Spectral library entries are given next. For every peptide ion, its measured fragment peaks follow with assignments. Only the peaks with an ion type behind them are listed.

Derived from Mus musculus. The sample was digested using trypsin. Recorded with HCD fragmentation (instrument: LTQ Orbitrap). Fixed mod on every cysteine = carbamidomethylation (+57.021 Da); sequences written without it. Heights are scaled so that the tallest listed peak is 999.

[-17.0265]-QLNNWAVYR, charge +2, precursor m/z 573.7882
136.076 -- 352 [Imm-Y]
158.092 -- 60 [y1-17]
159.092 -- 90 [Imm-W]
175.119 -- 545 [y1]
197.128 -- 416 [a2]
225.124 -- 126 [b2]
229.093 -- 64 [internal NN]
321.156 -- 222 [b3-18]
338.182 -- 649 [y2]
339.166 -- 128 [b3]
436.184 -- 72 [b4-17]
437.251 -- 643 [y3]
453.211 -- 265 [b4]
508.287 -- 999 [y4]
565.275 -- 340 [prec-17^2]
639.289 -- 277 [b5]
693.298 -- 108 [b6-17]
694.368 -- 419 [y5]
808.406 -- 60 [y6]
How sure: firm

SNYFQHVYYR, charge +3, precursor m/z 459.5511
110.071 -- 294 [Imm-H]
120.081 -- 446 [Imm-F]
136.076 -- 999 [Imm-Y]
175.119 -- 501 [y1]
185.056 -- 222 [b2-17]
202.082 -- 356 [b2]
209.140 -- 105 [internal HV-28]
237.135 -- 123 [internal HV]
321.155 -- 130 [y2-17]
338.182 -- 197 [y2]
369.189 -- 404 [y5^2]
380.160 -- 146 [b6-18^2]
424.708 -- 324 [y6-17^2]
501.246 -- 886 [y3]
506.753 -- 109 [y7^2]
600.313 -- 880 [y4]
636.791 -- 107 [y9-17^2]
737.372 -- 944 [y5]
848.403 -- 203 [y6-17]
865.430 -- 414 [y6]
1012.500 -- 139 [y7]
How sure: firm

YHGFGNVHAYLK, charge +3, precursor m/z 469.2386
110.071 -- 999 [Imm-H]
120.081 -- 281 [Imm-F]
129.102 -- 352 [y1-18]
130.086 -- 302 [y1-17]
136.076 -- 318 [Imm-Y]
147.113 -- 300 [y1]
177.102 -- 282 [internal GF-28]
195.088 -- 82 [internal HG]
205.097 -- 84 [internal GF]
207.113 -- 54 [internal AY-28]
209.103 -- 92 [internal HA]
235.108 -- 84 [internal AY]
260.197 -- 147 [y2]
273.135 -- 239 [a2]
301.129 -- 568 [b2]
316.181 -- 111 [y5^2]
358.150 -- 87 [b3]
372.166 -- 109 [internal HAY]
414.884 -- 142 [y11^3]
423.260 -- 98 [y3]
451.246 -- 61 [y8^2]
456.709 -- 161 [b8^2]
485.252 -- 67 [internal HAYL]
492.227 -- 170 [b9^2]
494.297 -- 234 [y4]
631.356 -- 163 [y5]
676.283 -- 100 [b6]
747.358 -- 53 [a7]
775.352 -- 150 [b7]
901.489 -- 107 [y8]
How sure: firm

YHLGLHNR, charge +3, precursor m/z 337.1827
110.071 -- 999 [Imm-H]
112.087 -- 104 [Imm-R-17]
136.076 -- 501 [Imm-Y]
158.092 -- 132 [y1-17]
175.119 -- 579 [y1]
213.614 -- 105 [y3^2]
272.136 -- 50 [y2-17]
289.161 -- 117 [y2]
301.130 -- 49 [b2]
308.172 -- 51 [internal HLG]
426.221 -- 65 [y3]
596.326 -- 82 [y5]
How sure: good

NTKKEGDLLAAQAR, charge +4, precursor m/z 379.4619
115.087 -- 136 [internal AA-28]
143.082 -- 200 [internal AA]
158.092 -- 379 [y1-17]
159.076 -- 305 [internal EG-28]
175.119 -- 808 [y1]
179.098 -- 93 [y3-17^2]
187.071 -- 102 [internal EG]
188.103 -- 270 [a2]
200.103 -- 140 [internal AQ]
216.098 -- 157 [b2]
229.129 -- 217 [y2-17]
246.156 -- 960 [y2]
356.205 -- 134 [y3-18]
357.188 -- 783 [y3-17]
374.214 -- 999 [y3]
387.192 -- 191 [b7^2]
428.225 -- 304 [y4-17]
430.193 -- 71 [internal KEGD]
434.729 -- 116 [b8-18^2]
435.223 -- 96 [b8-17^2]
443.733 -- 79 [b8^2]
445.252 -- 739 [y4]
499.259 -- 162 [y5-17]
516.289 -- 489 [y5]
755.362 -- 84 [b7-18]
886.461 -- 121 [b8]
How sure: firm

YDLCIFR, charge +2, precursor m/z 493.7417
120.081 -- 71 [Imm-F]
133.043 -- 18 [Imm-C(cam)]
136.076 -- 999 [Imm-Y]
158.092 -- 25 [y1-17]
175.119 -- 160 [y1]
246.127 -- 30 [internal LC-28]
251.102 -- 227 [a2]
274.121 -- 69 [internal LC]
279.098 -- 142 [b2]
305.161 -- 65 [y2-17]
322.188 -- 116 [y2]
389.149 -- 34 [internal DLC]
418.245 -- 20 [y3-17]
435.271 -- 185 [y3]
578.272 -- 60 [y4-17]
595.302 -- 315 [y4]
708.386 -- 375 [y5]
823.411 -- 321 [y6]
How sure: firm